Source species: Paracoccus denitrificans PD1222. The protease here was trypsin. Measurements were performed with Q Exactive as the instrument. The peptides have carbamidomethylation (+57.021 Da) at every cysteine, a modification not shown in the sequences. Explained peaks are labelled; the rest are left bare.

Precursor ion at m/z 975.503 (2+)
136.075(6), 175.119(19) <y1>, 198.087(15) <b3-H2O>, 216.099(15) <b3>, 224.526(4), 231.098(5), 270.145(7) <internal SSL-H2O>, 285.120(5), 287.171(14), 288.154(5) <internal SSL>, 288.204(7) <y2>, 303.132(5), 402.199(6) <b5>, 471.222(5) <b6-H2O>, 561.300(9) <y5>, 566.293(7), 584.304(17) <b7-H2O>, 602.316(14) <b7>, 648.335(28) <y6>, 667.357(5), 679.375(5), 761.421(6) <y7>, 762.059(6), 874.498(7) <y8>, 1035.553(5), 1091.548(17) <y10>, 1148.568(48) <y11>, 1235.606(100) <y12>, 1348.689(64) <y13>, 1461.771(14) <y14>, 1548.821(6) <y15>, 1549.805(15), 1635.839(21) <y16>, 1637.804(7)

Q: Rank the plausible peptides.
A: GSAVSSLISGGCIISGSEIR (confidence 99%)

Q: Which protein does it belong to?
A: Glucose-1-phosphate adenylyltransferase (glgC, A1BAE7), residues 318 to 337.

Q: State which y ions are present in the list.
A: y1, y2, y5, y6, y7, y8, y10, y11, y12, y13, y14, y15 and y16.